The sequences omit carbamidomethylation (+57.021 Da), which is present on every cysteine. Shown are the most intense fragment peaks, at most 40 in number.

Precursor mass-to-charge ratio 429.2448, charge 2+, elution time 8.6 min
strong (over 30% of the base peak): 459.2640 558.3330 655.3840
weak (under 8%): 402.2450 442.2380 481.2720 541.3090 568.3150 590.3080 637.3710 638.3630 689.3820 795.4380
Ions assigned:
y4	402.2450
y5-NH3	442.2380
y5	459.2640
y6-NH3	541.3090
y6	558.3330
y7-NH3	638.3630
y7	655.3840
Best candidate: TTPVGGGIR (high)
Mods: none; Error: -1.9 ppm; Matched intensity: 94%; Specificity: one end was not made by the enzyme

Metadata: For digestion, trypsin was used. Acquired on timsTOF Pro.